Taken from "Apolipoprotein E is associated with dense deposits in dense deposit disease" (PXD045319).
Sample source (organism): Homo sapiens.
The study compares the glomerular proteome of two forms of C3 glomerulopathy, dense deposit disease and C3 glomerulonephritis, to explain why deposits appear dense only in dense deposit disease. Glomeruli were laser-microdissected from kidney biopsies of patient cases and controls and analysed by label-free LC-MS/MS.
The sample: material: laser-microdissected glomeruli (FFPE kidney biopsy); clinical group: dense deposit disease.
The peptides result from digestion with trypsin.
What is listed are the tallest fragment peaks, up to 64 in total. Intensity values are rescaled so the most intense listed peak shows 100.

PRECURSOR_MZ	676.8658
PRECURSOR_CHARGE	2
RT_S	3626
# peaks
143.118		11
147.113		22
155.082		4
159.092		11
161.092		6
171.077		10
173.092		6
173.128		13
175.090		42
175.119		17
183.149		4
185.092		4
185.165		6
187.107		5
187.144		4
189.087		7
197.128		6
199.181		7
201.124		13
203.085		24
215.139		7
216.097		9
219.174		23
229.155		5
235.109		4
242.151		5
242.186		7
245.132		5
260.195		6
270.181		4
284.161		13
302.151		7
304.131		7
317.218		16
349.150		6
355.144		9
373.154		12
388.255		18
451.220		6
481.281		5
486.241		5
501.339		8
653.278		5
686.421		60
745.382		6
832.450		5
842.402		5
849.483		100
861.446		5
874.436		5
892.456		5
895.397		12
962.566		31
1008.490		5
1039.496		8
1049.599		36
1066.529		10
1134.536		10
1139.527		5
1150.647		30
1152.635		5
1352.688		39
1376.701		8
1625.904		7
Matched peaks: 147.113 (y(1)); 260.195 (y(2)); 317.218 (y(3)); 388.255 (y(4)); 501.339 (y(5)); 686.421 (y(7)); 849.483 (y(8)); 962.566 (y(9)); 1049.599 (y(10)); 1150.647 (y(11)); 203.085 (b(2)); 304.131 (b(3)); 242.186 (y(2)-H2O); 832.450 (y(8)-NH3); 373.154 (b(4)-H2O); 486.241 (b(5)-H2O); 175.090 (a(2)); 161.092 (internal TS-CO); 171.077 (internal TS-H2O); 173.128 (internal SL-CO); 189.087 (internal TS); 201.124 (internal SL); 242.151 (internal QL); 349.150 (internal YGQ)
Best hit: AMTSLYGQLAGLK, 0.99
Monoisotopic mass: 1351.7170 Da; Precursor error: +0.1 ppm; Intensity explained: 60%; Bonds covered: 10 of 12; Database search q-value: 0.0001; Organism: Homo sapiens; Residues whose order the peaks leave open: A1-M2, G7-Q8